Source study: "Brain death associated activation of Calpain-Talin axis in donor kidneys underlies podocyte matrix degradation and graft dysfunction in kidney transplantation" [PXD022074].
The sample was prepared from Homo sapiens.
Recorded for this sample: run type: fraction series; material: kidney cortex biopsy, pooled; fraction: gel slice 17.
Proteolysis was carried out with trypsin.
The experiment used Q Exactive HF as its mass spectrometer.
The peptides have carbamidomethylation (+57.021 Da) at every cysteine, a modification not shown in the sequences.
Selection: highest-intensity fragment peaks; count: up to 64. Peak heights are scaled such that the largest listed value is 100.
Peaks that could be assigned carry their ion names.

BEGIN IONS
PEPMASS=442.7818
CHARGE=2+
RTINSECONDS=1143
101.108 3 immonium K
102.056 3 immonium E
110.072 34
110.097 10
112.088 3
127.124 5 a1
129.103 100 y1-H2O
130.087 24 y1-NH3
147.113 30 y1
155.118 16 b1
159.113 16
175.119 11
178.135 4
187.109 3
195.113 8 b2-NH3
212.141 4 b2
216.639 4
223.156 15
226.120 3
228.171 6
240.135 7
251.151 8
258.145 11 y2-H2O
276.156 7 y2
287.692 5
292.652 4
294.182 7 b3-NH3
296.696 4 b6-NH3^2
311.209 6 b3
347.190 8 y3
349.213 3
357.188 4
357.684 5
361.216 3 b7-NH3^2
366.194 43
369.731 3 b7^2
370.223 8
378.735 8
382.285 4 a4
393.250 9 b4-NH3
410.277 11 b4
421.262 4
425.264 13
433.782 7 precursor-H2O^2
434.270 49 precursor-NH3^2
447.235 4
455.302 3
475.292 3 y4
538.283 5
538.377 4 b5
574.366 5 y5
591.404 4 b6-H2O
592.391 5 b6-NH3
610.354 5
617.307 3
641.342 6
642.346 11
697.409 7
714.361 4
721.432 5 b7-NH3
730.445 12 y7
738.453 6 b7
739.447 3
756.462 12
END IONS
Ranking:
- (+26)-KGVVKAEK 0.90
Calculated mass: 883.5491 Da
Share of listed intensity explained: 57%
Bonds covered: 7 of 7
Observed mass: 883.549 Da
Stretches of unproven order: none